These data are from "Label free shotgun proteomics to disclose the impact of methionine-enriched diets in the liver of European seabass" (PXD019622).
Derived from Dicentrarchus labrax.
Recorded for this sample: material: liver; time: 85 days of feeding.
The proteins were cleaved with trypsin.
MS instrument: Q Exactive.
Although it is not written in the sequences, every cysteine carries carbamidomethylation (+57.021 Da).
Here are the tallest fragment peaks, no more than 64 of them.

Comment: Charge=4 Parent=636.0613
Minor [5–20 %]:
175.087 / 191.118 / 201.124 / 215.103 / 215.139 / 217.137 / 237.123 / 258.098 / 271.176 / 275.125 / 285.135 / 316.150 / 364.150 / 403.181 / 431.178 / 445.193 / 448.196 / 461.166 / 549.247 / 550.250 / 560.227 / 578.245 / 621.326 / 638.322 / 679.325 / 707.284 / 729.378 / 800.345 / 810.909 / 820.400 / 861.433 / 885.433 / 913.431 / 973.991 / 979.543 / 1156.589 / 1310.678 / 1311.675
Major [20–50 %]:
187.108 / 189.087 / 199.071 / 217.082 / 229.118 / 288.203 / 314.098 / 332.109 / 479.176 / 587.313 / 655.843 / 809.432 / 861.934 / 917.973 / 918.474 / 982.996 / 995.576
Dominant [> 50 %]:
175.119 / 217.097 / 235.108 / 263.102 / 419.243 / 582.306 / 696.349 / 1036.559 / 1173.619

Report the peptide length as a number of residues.
21 residues long.

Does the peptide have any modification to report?
The answer is no.

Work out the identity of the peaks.
175.119 = y1; 187.108 = internal DV-CO; 189.087 = internal DT-CO; 199.071 = internal DT-H2O; 201.124 = internal VE-CO; 215.103 = internal DV; 215.139 = internal LT; 217.082 = internal DT; 229.118 = internal VE; 235.108 = a2; 263.102 = b2; 271.176 = y2-NH3; 275.125 = internal HH; 285.135 = internal FH; 288.203 = y2; 314.098 = internal DTD-H2O; 316.150 = internal TDV; 332.109 = internal DTD; 364.150 = b3; 419.243 = y3; 431.178 = internal DTDV; 445.193 = internal TDVE; 448.196 = internal YFH; 461.166 = b4-H2O; 479.176 = b4; 549.247 = internal TYFH; 550.250 = a5; 578.245 = b5; 582.306 = y4; 587.313 = y10 2+; 655.843 = y11 2+; 679.325 = y5-NH3; 696.349 = y5; 707.284 = b6; 729.378 = y12 2+; 809.432 = y6; 810.909 = y13 2+; 861.433 = y14 2+; 917.973 = y15 2+; 918.474 = y15 2+ M+1; 979.543 = y8; 1036.559 = y9; 1156.589 = y10-NH3; 1173.619 = y10; 1310.678 = y11; 1311.675 = y11 M+1

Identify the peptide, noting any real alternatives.
FDTDVELTYFHHGGILNYMIR (confidence 0.99)

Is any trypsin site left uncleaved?
None.

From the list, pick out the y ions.
y1, y2, y3, y4, y5, y6, y8, y9, y10, y11, y12, y13, y14 and y15.

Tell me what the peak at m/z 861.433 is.
Peak m/z 861.433 -> y14 2+: the last 14 residues (TYFHHGGILNYMIR), charge 2+.